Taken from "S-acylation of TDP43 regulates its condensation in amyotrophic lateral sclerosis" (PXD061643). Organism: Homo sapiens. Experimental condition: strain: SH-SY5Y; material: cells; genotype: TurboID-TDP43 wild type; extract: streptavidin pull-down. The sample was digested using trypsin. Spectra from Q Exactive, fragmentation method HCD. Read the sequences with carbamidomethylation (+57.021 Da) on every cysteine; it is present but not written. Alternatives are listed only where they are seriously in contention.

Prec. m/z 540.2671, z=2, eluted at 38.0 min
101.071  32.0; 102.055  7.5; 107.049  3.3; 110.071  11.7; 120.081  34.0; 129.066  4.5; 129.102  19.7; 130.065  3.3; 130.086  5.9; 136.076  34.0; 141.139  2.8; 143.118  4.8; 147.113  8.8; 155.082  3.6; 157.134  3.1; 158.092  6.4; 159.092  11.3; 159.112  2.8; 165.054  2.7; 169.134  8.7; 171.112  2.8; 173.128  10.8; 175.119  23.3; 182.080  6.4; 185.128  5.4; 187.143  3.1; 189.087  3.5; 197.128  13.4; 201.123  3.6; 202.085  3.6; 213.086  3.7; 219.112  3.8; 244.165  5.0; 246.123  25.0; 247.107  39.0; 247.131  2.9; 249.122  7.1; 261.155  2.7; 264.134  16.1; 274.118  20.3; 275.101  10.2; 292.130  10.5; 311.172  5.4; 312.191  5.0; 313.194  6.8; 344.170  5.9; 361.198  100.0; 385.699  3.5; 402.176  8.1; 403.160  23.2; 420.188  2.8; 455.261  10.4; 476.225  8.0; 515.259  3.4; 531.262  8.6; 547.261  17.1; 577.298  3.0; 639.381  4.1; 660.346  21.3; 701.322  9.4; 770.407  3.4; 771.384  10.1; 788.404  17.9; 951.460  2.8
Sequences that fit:
* QYQLADWR (0.99)
Calculated mass: 1078.5196 Da
Precursor mass error: +0.1 ppm
Share of listed intensity explained: 58%
Cleavages seen: 7 of 7
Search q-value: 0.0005
From protein: Exosome complex component 10 (EXOSC10, Q01780)
Residues: 418-425
Order taken from the database: none
Explained peaks:
101.071  32.0 = a1; 102.055  7.5 = unassigned; 107.049  3.3 = unassigned; 110.071  11.7 = unassigned; 120.081  34.0 = unassigned; 129.066  4.5 = unassigned; 129.102  19.7 = unassigned; 130.065  3.3 = unassigned; 130.086  5.9 = unassigned; 136.076  34.0 = immonium Y; 141.139  2.8 = unassigned; 143.118  4.8 = unassigned; 147.113  8.8 = unassigned; 155.082  3.6 = unassigned; 157.134  3.1 = int. LA-CO; 158.092  6.4 = y1-NH3; 159.092  11.3 = immonium W; 159.112  2.8 = unassigned; 165.054  2.7 = unassigned; 169.134  8.7 = unassigned; 171.112  2.8 = unassigned; 173.128  10.8 = unassigned; 175.119  23.3 = y1; 182.080  6.4 = unassigned; 185.128  5.4 = int. LA; 187.143  3.1 = unassigned; 189.087  3.5 = unassigned; 197.128  13.4 = unassigned; 201.123  3.6 = unassigned; 202.085  3.6 = unassigned; 213.086  3.7 = unassigned; 219.112  3.8 = unassigned; 244.165  5.0 = unassigned; 246.123  25.0 = unassigned; 247.107  39.0 = unassigned; 247.131  2.9 = unassigned; 249.122  7.1 = unassigned; 261.155  2.7 = unassigned; 264.134  16.1 = a2; 274.118  20.3 = b2-H2O; 275.101  10.2 = b2-NH3; 292.130  10.5 = b2; 311.172  5.4 = unassigned; 312.191  5.0 = unassigned; 313.194  6.8 = unassigned; 344.170  5.9 = y2-NH3; 361.198  100.0 = y2; 385.699  3.5 = y6-H2O 2+; 402.176  8.1 = b3-H2O; 403.160  23.2 = b3-NH3; 420.188  2.8 = b3; 455.261  10.4 = unassigned; 476.225  8.0 = y3; 515.259  3.4 = b4-H2O; 531.262  8.6 = parent-H2O 2+; 547.261  17.1 = y4; 577.298  3.0 = unassigned; 639.381  4.1 = unassigned; 660.346  21.3 = y5; 701.322  9.4 = b6-H2O; 770.407  3.4 = unassigned; 771.384  10.1 = y6-NH3; 788.404  17.9 = y6; 951.460  2.8 = y7